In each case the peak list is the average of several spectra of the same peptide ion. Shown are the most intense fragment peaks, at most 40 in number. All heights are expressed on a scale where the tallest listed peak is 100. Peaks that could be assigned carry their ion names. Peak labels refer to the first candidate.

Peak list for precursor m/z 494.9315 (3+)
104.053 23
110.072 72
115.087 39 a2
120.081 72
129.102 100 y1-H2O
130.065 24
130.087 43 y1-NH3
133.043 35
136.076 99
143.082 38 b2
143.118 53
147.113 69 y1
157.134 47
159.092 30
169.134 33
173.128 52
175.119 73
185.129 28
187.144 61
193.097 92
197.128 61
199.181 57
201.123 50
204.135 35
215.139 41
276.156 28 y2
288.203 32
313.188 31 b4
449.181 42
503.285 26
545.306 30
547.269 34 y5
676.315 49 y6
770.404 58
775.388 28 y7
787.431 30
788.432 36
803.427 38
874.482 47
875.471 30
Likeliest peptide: AAVAVAAGPVEAAEEK
How sure: very likely
Modified residues: none | Elemental formula: C64H107N17O23 | Theoretical neutral mass: 1481.7726 Da | Intensity explained: 25% | Backbone bonds with an ion: 7 of 15 | From protein: Large ribosomal subunit protein bL12 (rplL, P0A7K2) | Protein positions: 37-52 | Species: Escherichia coli | Order not shown by the fragments: V3-A4, V5-P9, A12-E14

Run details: The sample originates from Escherichia coli. Fragmentation by HCD.